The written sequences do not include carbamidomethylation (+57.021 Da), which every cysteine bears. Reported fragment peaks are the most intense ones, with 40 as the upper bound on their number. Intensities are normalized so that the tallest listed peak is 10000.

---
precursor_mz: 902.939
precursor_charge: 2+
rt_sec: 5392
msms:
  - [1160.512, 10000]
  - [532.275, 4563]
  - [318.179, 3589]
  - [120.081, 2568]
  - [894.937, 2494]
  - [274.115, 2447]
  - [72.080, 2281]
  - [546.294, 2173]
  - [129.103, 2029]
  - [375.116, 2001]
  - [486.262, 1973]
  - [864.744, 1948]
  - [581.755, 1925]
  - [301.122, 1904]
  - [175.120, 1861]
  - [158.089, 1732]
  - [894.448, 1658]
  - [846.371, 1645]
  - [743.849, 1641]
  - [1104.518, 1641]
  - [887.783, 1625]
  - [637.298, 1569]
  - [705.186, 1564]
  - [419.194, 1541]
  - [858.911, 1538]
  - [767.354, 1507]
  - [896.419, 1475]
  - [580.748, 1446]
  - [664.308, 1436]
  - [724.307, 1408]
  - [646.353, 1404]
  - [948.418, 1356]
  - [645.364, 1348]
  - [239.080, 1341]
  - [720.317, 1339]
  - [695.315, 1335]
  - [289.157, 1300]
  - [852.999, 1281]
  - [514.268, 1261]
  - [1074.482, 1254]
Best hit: LGFVDLPDDLGMYGHR
Match confidence: 90%
PTMs: none | Calculated monoisotopic mass: 1803.8614 Da | Protein: Ribonuclease J (rnj, I3R851) | Species: Haloferax mediterranei | Measured neutral mass: 1803.863 Da | Order taken from the database: L1-F3, V4-D5, P7-D8, D9-L10, G11-H15
Peak labels: 175.120 y1 | 720.317 y6 | 948.418 y8 | 1160.512 y10 | 637.298 y11(2+) | 318.179 b3 | 532.275 b5 | 645.364 b6 | 158.089 y1-NH3 | 514.268 b5-H2O | 72.080 Imm-V | 120.081 Imm-F

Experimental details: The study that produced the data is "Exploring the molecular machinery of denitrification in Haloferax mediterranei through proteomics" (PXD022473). Sample from Haloferax mediterranei ATCC 33500. Recorded for this sample: strain: R-4 (ATCC 33500); material: membrane fraction (detergent micelles); genotype: wild type; treatment: anaerobic with 50 mM nitrate (denitrifying); time: 6 days anaerobic incubation; medium: 20% salt water with 0.5% yeast extract; extract: Triton X-100 solubilised membrane proteins; method: reversed-phase peptide LC, positive ESI QTOF, Auto MS/MS. Enzymatic digestion was performed using trypsin. The spectra were recorded with CID fragmentation.